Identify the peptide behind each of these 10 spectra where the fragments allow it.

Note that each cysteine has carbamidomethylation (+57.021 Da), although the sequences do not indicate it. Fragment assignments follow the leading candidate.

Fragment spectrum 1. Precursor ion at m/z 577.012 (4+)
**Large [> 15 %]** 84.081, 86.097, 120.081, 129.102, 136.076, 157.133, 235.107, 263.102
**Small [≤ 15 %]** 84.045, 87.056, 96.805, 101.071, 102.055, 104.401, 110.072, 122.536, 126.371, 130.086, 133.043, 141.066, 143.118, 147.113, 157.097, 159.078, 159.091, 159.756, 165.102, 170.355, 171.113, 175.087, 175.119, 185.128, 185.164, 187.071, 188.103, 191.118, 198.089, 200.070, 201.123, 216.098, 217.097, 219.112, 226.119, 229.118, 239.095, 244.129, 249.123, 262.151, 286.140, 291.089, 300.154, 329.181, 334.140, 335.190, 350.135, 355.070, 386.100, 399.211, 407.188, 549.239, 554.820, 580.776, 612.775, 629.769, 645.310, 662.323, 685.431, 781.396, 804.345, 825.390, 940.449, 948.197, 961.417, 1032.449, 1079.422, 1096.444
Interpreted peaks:
m/z 175.12: y1
m/z 262.15: y2
m/z 399.21: y3
m/z 1096.44: y9
m/z 612.78: y10^2
m/z 185.13: b2
m/z 300.15: b3
m/z 645.31: y5-CH4SO
m/z 961.42: y8-CH4SO
m/z 1032.45: y9-CH4SO
m/z 1079.42: y9-NH3
m/z 580.78: y10-CH4SO^2
m/z 157.13: a2
m/z 129.10: internal-VG-CO
m/z 141.07: internal-AS-H2O
m/z 143.12: internal-AV-CO
m/z 157.10: internal-VG
m/z 159.08: internal-AS
m/z 171.11: internal-AV
m/z 187.07: internal-GE
m/z 191.12: internal-FA-CO
m/z 201.12: internal-LD-CO
m/z 219.11: internal-FA
m/z 229.12: internal-LD
m/z 235.11: internal-DF-CO
m/z 244.13: internal-N(deam)K
m/z 263.10: internal-DF
m/z 286.14: internal-VGE
m/z 334.14: internal-DFA
m/z 350.14: internal-GEY
m/z 84.05: immonium E-H2O
m/z 84.08: immonium K-NH3
m/z 86.10: immonium L/I
m/z 87.06: immonium N
m/z 102.06: immonium E
m/z 110.07: immonium H
m/z 120.08: immonium F
m/z 136.08: immonium Y
Interpretation: ALDFAVGEYN(deam)KASNDM(ox)YHSR
Chance of being right: 40%
Close rivals: ALDFAVGEYNKASNDM(ox)YHSR with an M+1 precursor (prob. 20%)
Measured neutral mass: 2304.019 Da

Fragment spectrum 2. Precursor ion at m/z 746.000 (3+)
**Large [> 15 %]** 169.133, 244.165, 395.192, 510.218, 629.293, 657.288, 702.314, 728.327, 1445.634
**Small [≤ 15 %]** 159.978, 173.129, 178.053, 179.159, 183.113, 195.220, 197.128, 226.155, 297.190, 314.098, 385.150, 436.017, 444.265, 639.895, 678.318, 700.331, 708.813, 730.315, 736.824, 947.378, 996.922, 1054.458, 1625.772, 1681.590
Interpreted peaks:
m/z 244.17: y2
m/z 1054.46: y18^2
m/z 947.38: b16^2
m/z 996.92: b17^2
m/z 226.16: y2-H2O
Interpretation: KCSYTEDAQCIDGTIEVPK plus a sodium ion in place of a proton (+21.982 Da), site not determined
Chance of being right: 25%
Measured neutral mass: 2234.978 Da

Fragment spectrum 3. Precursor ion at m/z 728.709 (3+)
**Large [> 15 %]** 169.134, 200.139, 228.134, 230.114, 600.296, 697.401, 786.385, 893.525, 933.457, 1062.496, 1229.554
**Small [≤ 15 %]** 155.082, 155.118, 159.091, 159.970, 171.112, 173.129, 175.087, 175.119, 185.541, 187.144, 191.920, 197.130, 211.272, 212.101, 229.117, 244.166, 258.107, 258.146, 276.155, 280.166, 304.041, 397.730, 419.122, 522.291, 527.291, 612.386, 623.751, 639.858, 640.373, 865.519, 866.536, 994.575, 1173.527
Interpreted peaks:
m/z 276.16: y2
m/z 600.30: y5
m/z 786.39: y6
m/z 933.46: y7
m/z 1062.50: y8
m/z 527.29: b4
m/z 640.37: b5
m/z 697.40: b6
m/z 397.73: b7^2
m/z 893.53: b8
m/z 994.58: b9
m/z 258.15: y2-H2O
m/z 1173.53: y9-NH3
m/z 612.39: a5
m/z 155.08: internal-GP
m/z 169.13: internal-PV-CO
m/z 171.11: internal-LG
m/z 197.13: internal-PV
m/z 200.14: internal-NL-CO
m/z 212.10: internal-TQ-H2O
m/z 228.13: internal-NL
m/z 230.11: internal-TQ
m/z 258.11: internal-EQ
m/z 159.09: immonium W
Interpretation: LREQLGPVTQEFWD(-h2o)NLEK
Chance of being right: 80%
Close rivals: LREQLGPVTQEFWDNLE(-h2o)K (prob. 5%)
Measured neutral mass: 2183.105 Da

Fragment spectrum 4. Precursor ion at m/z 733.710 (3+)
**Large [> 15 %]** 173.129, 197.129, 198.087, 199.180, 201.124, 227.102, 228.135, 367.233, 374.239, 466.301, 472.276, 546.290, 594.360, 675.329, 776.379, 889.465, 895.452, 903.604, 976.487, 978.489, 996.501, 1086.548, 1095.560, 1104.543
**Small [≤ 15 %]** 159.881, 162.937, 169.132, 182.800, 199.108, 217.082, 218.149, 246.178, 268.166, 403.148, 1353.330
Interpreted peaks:
m/z 218.15: y2
m/z 374.24: y4
m/z 546.29: y6
m/z 675.33: y7
m/z 776.38: y8
m/z 889.47: y9
m/z 976.49: y10
m/z 1104.54: y11
m/z 197.13: b2
m/z 367.23: b4
m/z 466.30: b5
m/z 594.36: b6
m/z 895.45: b9
m/z 996.50: b10
m/z 1095.56: b11
m/z 201.12: y2-NH3
m/z 1086.55: y11-H2O
m/z 978.49: b10-H2O
m/z 169.13: a2
m/z 217.08: internal-DT
m/z 228.14: internal-VQ
m/z 268.17: internal-PVA
m/z 403.15: internal-GEDT
Interpretation: VPVAVQGEDTVQSLTQ(deam)GDGVAK
Chance of being right: 98%
PTMs: deamidation on Q16
Explained intensity: 75%
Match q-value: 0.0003
Measured neutral mass: 2198.108 Da
Residues the ladder does not order: V1-P2, V3-A4, G7-D9, G17-D18, G19-V20, A21-K22

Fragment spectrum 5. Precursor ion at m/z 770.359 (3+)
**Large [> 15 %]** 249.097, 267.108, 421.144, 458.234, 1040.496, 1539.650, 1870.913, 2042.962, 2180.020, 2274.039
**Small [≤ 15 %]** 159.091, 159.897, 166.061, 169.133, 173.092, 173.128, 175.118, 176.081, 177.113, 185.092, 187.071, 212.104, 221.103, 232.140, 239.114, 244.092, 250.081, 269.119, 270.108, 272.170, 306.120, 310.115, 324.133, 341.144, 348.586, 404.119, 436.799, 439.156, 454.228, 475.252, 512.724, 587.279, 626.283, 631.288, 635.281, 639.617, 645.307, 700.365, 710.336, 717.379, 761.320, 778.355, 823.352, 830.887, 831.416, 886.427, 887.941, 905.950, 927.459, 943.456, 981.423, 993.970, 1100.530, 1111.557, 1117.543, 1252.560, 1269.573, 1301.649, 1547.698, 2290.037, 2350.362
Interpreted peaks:
m/z 175.12: y1
m/z 232.14: y2
m/z 458.23: y4
m/z 587.28: y5
m/z 700.37: y6
m/z 886.43: y8
m/z 943.46: y9
m/z 1040.50: y10
m/z 1547.70: y14
m/z 830.89: y15^2
m/z 1870.91: y17
m/z 2042.96: y19
m/z 2180.02: y20
m/z 267.11: b2
m/z 324.13: b3
m/z 439.16: b4
m/z 1269.57: b11
m/z 635.28: b11^2
m/z 927.46: y17-NH3^2
m/z 249.10: b2-H2O
m/z 306.12: b3-H2O
m/z 421.14: b4-H2O
m/z 631.29: b6-H2O
m/z 512.72: b9-H2O^2
m/z 1252.56: b11-NH3
m/z 626.28: b11-H2O^2
m/z 761.32: b14-NH3^2
m/z 239.11: a2
m/z 187.07: internal-DA
m/z 212.10: internal-NP
m/z 244.09: internal-GDA
m/z 270.11: internal-GDP
m/z 310.12: internal-HGD
m/z 341.14: internal-PGDA
m/z 454.23: internal-ELNP
m/z 475.25: internal-PLIE(na)
m/z 717.38: internal-PLIE(na)EL
Interpretation: EHGDPLIEELNPGDALEPEGR with a sodium ion in place of a proton (+21.982 Da) (unlocalised)
Chance of being right: 90%
Measured neutral mass: 2308.055 Da

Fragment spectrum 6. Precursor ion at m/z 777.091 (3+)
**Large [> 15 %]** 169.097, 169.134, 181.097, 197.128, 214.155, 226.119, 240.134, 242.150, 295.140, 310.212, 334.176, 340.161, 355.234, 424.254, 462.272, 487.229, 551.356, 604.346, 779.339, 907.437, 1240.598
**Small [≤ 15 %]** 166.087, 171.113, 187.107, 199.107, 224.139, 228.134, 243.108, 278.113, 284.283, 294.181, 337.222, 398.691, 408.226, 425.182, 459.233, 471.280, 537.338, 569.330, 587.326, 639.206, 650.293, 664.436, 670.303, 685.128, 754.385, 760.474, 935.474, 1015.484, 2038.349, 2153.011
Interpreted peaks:
m/z 166.09: y1
m/z 334.18: y3
m/z 462.27: y4
m/z 754.39: y6
m/z 1015.48: y8
m/z 1240.60: y10
m/z 242.15: b2
m/z 355.23: b3
m/z 551.36: b5
m/z 664.44: b6
m/z 224.14: b2-H2O
m/z 337.22: b3-H2O
m/z 760.47: b7-H2O
m/z 214.16: a2
m/z 310.21: internal-IPV
m/z 340.16: internal-PQN
m/z 424.25: internal-PVIN
m/z 425.18: internal-NFY
m/z 487.23: internal-PQNF
m/z 650.29: internal-PQNFY
m/z 779.34: internal-PQNFYE
Interpretation: QIIPVINPTLPQNFYEKPAF
Chance of being right: 99%
PTMs: none
Explained intensity: 57%
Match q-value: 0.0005
Measured neutral mass: 2328.251 Da
Residues the ladder does not order: Q1-I2, P4-V5, N7-L10, P11-Q12, N13-F14, Y15-E16, P18-A19

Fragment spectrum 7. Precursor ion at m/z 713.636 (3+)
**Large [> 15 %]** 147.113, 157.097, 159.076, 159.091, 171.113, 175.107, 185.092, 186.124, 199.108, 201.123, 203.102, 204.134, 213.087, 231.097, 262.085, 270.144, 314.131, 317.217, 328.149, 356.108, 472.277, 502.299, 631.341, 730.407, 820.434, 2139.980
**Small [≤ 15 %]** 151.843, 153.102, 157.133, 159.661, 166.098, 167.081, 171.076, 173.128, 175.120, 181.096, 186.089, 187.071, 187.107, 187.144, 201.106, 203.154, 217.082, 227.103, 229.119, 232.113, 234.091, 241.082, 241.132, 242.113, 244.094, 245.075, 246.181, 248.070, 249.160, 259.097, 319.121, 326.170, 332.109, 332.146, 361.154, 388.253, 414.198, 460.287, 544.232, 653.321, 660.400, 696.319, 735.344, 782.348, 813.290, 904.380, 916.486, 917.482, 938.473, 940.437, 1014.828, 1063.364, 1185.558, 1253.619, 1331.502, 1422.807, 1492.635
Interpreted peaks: none made
Interpretation: none found
Measured neutral mass: 2137.886 Da

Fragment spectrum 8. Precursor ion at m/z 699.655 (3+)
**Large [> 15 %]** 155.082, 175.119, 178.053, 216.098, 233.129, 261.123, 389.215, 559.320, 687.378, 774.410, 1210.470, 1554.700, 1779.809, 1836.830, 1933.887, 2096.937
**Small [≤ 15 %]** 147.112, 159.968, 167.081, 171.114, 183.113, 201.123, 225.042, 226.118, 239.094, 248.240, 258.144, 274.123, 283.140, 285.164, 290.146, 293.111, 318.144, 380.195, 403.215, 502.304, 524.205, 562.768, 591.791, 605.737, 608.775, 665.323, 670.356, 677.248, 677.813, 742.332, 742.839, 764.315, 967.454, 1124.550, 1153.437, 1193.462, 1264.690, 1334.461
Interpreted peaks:
m/z 175.12: y1
m/z 290.15: y2
m/z 389.22: y3
m/z 559.32: y5
m/z 687.38: y6
m/z 774.41: y7
m/z 591.79: y11^2
m/z 677.81: y13^2
m/z 742.33: y14^2
m/z 1554.70: y15
m/z 1779.81: y17
m/z 1836.83: y18
m/z 1933.89: y19
m/z 967.45: y19^2
m/z 261.12: b2
m/z 318.14: b3
m/z 1153.44: b11
m/z 1210.47: b12
m/z 670.36: y6-NH3
m/z 233.13: a2
m/z 2096.94: precursor
m/z 155.08: internal-PG
m/z 171.11: internal-GL
m/z 183.11: internal-LS-H2O
m/z 201.12: internal-LS
m/z 216.10: internal-SQ
m/z 226.12: internal-PQ
m/z 258.14: internal-GLS
m/z 283.14: internal-GPQ
m/z 380.20: internal-PGPQ
m/z 742.84: y14^2 isotope
Interpretation: YPGPQAEGDSEGLSQGLVDR with a sodium ion in place of a proton (+21.982 Da); the site is not settled
Chance of being right: 90%
Measured neutral mass: 2095.943 Da

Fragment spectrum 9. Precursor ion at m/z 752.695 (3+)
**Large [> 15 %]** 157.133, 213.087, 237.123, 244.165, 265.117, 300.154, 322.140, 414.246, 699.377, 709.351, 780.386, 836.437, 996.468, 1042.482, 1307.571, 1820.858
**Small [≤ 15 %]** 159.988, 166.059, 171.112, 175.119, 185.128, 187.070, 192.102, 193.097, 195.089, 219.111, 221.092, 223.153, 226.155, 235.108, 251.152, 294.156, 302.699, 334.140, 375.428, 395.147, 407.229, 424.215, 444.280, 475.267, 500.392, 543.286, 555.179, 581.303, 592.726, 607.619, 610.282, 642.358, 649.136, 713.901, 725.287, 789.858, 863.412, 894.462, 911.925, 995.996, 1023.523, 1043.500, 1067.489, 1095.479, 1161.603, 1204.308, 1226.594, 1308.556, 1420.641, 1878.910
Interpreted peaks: none made
Interpretation: unknown
Measured neutral mass: 2255.063 Da

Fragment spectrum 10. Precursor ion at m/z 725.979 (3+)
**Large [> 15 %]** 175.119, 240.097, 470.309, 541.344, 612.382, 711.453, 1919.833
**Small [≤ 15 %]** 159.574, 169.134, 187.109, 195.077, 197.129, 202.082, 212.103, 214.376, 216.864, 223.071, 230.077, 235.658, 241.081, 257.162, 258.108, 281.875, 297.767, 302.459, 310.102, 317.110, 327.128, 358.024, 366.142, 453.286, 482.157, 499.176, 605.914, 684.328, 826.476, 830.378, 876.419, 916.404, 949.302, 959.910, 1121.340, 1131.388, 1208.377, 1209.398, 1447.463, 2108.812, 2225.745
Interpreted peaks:
m/z 175.12: y1
m/z 470.31: y4
m/z 235.66: y4^2
m/z 541.34: y5
m/z 612.38: y6
m/z 711.45: y7
m/z 826.48: y8
m/z 830.38: y15^2
m/z 916.40: y17^2
m/z 959.91: y18^2
m/z 258.11: b2
m/z 257.16: y2-NH3
m/z 453.29: y4-NH3
m/z 240.10: b2-H2O
m/z 241.08: b2-NH3
m/z 327.13: b3-H2O
m/z 499.18: b5-H2O
m/z 1447.46: b13-H2O
m/z 169.13: internal-PV-CO
m/z 197.13: internal-PV
m/z 202.08: internal-SN
m/z 230.08: internal-ND
m/z 317.11: internal-SND
Interpretation: EQSGDYECSASNDVAAPVVR plus a sodium ion in place of a proton (+21.982 Da), site not determined
Chance of being right: 40%
Measured neutral mass: 2174.915 Da

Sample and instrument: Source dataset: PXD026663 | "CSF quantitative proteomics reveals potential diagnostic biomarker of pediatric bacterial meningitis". The sample was taken from Homo sapiens. Enzyme: trypsin. The data come from Q Exactive. The peak lists were processed by MaxQuant, which moves fragments of known charge to their 1+ m/z.